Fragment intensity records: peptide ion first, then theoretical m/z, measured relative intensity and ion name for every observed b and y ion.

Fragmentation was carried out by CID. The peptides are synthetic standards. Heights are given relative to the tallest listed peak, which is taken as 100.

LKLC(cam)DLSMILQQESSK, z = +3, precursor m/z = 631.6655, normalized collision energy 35
'178.139' '1' b3++
'234.145' '8' y2
'242.186' '8' b2
'258.154' '1' b4++
'289.643' '1' y5++
'321.177' '23' y3
'353.672' '9' y6++
'355.270' '5' b3
'372.210' '1' b6++
'410.214' '35' y7++
'415.726' '2' b7++
'450.219' '30' y4
'466.756' '14' y8++
'481.246' '15' b8++
'515.301' '5' b4
'532.276' '7' y9++
'537.788' '44' b9++
'575.792' '10' y10++
'578.278' '54' y5
'594.330' '51' b10++
'630.328' '1' b5
'632.334' '1' y11++
'658.359' '48' b11++
'706.337' '100' y6
'722.389' '23' b12++
'743.412' '9' b6
'786.910' '29' b13++
'819.421' '76' y7
'826.405' '6' y14++
'830.426' '50' b14++
'830.444' '50' b7
'873.942' '23' b15++
'890.453' '1' y15++
'932.505' '14' y8
'961.485' '42' b8
'1063.545' '2' y9
'1074.569' '38' b9
'1150.577' '1' y10
'1187.653' '9' b10
'1263.661' '1' y11
'1315.711' '2' b11
'1378.688' '1' y12
'1443.770' '1' b12
'1572.812' '1' b13

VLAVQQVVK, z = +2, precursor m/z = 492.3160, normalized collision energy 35
'147.113' '2' y1
'213.160' '24' b2
'246.181' '3' y2
'284.197' '10' b3
'301.187' '1' y5++
'345.250' '2' y3
'350.721' '1' y6++
'383.265' '7' b4
'386.240' '6' y7++
'442.782' '7' y8++
'473.308' '5' y4
'511.324' '3' b5
'601.367' '21' y5
'639.382' '2' b6
'700.435' '18' y6
'738.451' '5' b7
'771.472' '100' y7
'837.519' '13' b8
'884.556' '3' y8

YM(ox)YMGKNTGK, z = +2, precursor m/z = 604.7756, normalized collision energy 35
'204.134' '4' y2
'274.164' '1' y5++
'305.182' '5' y3
'311.106' '29' b2
'368.195' '1' y7++
'419.225' '14' y4
'449.726' '14' y8++
'452.688' '1' b7++
'474.169' '26' b3
'503.212' '1' b8++
'523.244' '31' y9++
'531.723' '2' b9++
'547.320' '7' y5
'605.210' '1' b4
'662.231' '2' b5
'735.382' '36' y7
'790.326' '2' b6
'898.445' '100' y8
'904.369' '3' b7
'1005.417' '4' b8
'1045.480' '2' y9
'1062.438' '6' b9

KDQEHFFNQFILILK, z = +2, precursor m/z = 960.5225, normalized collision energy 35
'372.188' '3' b3
'373.281' '9' y3
'486.365' '13' y4
'501.230' '6' b4
'523.738' '1' b8++
'568.347' '1' y9++
'587.767' '3' b9++
'599.449' '5' y5
'638.289' '15' b5
'661.302' '15' b10++
'710.411' '13' y11++
'717.844' '45' b11++
'746.517' '7' y6
'774.386' '91' b12++
'774.932' '91' y12++
'785.358' '24' b6
'830.928' '100' b13++
'838.962' '9' y13++
'874.576' '9' y7
'887.470' '43' b14++
'896.475' '48' y14++
'932.426' '25' b7
'988.619' '10' y8
'1046.469' '7' b8
'1135.687' '31' y9
'1174.528' '7' b9
'1282.756' '27' y10
'1321.596' '7' b10
'1419.815' '27' y11
'1434.680' '22' b11
'1547.764' '14' b12
'1548.857' '12' y12
'1660.848' '17' b13
'1676.916' '2' y13
'1773.932' '2' b14
'1791.943' '1' y14

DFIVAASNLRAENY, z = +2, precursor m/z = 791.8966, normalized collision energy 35
'263.103' '12' b2
'296.124' '33' y2
'376.187' '26' b3
'425.167' '4' y3
'440.220' '1' y7++
'475.255' '24' b4
'483.736' '1' y8++
'496.204' '25' y4
'519.254' '1' y9++
'544.298' '5' b10++
'546.292' '26' b5
'554.773' '1' y10++
'579.817' '5' b11++
'604.307' '6' y11++
'617.329' '34' b6
'644.338' '24' b12++
'652.305' '58' y5
'660.849' '7' y12++
'701.360' '100' b13++
'704.361' '23' b7
'734.383' '14' y13++
'765.389' '36' y6
'818.404' '9' b8
'879.432' '30' y7
'931.488' '44' b9
'966.464' '53' y8
'1037.501' '44' y9
'1087.589' '88' b10
'1108.538' '47' y10
'1158.627' '25' b11
'1207.607' '23' y11
'1287.669' '89' b12
'1320.691' '1' y12
'1401.712' '2' b13
'1467.759' '1' y13

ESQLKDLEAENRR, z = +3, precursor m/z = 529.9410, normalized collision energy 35
'175.119' '5' y1
'217.082' '1' b2
'223.135' '21' y3++
'287.656' '1' y4++
'323.175' '47' y5++
'331.220' '1' y2
'345.140' '3' b3
'387.696' '5' y6++
'407.719' '3' b7++
'444.238' '100' y7++
'445.263' '12' y3
'458.225' '7' b4
'472.240' '11' b8++
'501.752' '23' y8++
'507.759' '1' b9++
'565.799' '21' y9++
'572.280' '1' b10++
'574.306' '2' y4
'586.320' '1' b5
'622.341' '27' y10++
'629.302' '2' b11++
'645.343' '2' y5
'686.371' '13' y11++
'701.346' '14' b6
'707.352' '4' b12++
'729.887' '2' y12++
'774.385' '1' y6
'814.430' '2' b7
'943.473' '6' b8
'1014.510' '1' b9
'1143.553' '3' b10

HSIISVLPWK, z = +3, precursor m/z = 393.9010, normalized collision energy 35
'147.113' '1' y1
'167.100' '1' y2++
'215.626' '6' y3++
'225.098' '1' b2
'226.137' '3' b4++
'269.653' '4' b5++
'272.168' '12' y4++
'319.187' '12' b6++
'321.702' '8' y5++
'333.192' '1' y2
'338.182' '6' b3
'365.218' '18' y6++
'375.729' '100' b7++
'421.760' '1' y7++
'424.255' '1' b8++
'430.245' '74' y3
'451.266' '10' b4
'478.302' '1' y8++
'538.298' '9' b5
'543.329' '27' y4
'637.367' '32' b6
'642.397' '4' y5
'729.429' '4' y6
'750.451' '3' b7

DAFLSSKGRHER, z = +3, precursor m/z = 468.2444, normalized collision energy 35
'175.119' '5' y1
'187.071' '7' b2
'221.114' '1' y3++
'299.164' '1' y4++
'304.162' '1' y2
'327.675' '3' y5++
'334.140' '14' b3
'375.195' '2' b7++
'391.723' '2' y6++
'435.239' '7' y7++
'441.220' '4' y3
'447.224' '10' b4
'478.755' '48' y8++
'481.756' '1' b9++
'534.256' '1' b5
'535.297' '100' y9++
'550.286' '1' b10++
'597.322' '1' y4
'608.831' '58' y10++
'614.807' '6' b11++
'621.288' '1' b6
'644.349' '1' y11++
'654.343' '1' y5
'749.383' '1' b7
'782.438' '1' y6
'806.404' '1' b8

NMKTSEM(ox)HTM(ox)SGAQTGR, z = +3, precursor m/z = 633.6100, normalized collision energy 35
'232.140' '1' y2
'238.120' '1' b4++
'246.091' '5' b2
'295.156' '1' y6++
'333.188' '4' y3
'374.186' '4' b3
'461.247' '4' y4
'462.714' '6' y9++
'475.233' '8' b4
'488.205' '4' b8++
'531.243' '9' y10++
'532.284' '4' y5
'538.729' '10' b9++
'562.265' '2' b5
'589.305' '11' y6
'604.761' '50' y11++
'655.762' '2' b11++
'669.282' '4' y12++
'676.337' '17' y7
'684.273' '2' b12++
'691.308' '14' b6
'712.798' '17' y13++
'719.792' '2' b13++
'763.322' '100' y14++
'783.821' '3' b14++
'823.373' '14' y8
'827.370' '49' y15++
'838.343' '2' b7
'862.855' '1' b16++
'892.890' '2' y16++
'924.420' '8' y9
'975.402' '5' b8
'1061.479' '1' y10
'1076.450' '1' b9
'1208.515' '1' y11
'1424.589' '1' y13

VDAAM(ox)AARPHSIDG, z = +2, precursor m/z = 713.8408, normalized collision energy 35
'215.103' '1' b2
'286.140' '5' b3
'304.150' '2' y3
'357.177' '5' b4
'391.182' '4' y4
'391.201' '4' y7++
'450.224' '1' b9++
'462.238' '2' y9++
'504.212' '13' b5
'518.753' '26' b10++
'528.241' '8' y5
'535.756' '9' y10++
'562.269' '75' b11++
'571.275' '18' y11++
'575.249' '16' b6
'606.793' '100' y12++
'618.811' '62' b12++
'625.294' '87' y6
'646.286' '9' b7
'664.307' '16' y13++
'676.325' '97' b13++
'781.395' '32' y7
'802.388' '98' b8
'852.432' '27' y8
'899.440' '3' b9
'923.469' '27' y9
'1036.499' '21' b10
'1070.505' '11' y10
'1123.531' '3' b11
'1141.542' '3' y11
'1212.579' '1' y12
'1236.615' '1' b12
'1327.606' '1' y13

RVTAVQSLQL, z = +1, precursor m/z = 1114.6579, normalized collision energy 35
'357.224' '1' b3
'428.262' '3' b4
'460.277' '1' y4
'527.330' '12' b5
'588.335' '4' y5
'655.389' '16' b6
'687.404' '1' y6
'742.421' '19' b7
'758.441' '1' y7
'855.505' '30' b8
'859.488' '2' y8
'958.557' '2' y9
'983.563' '100' b9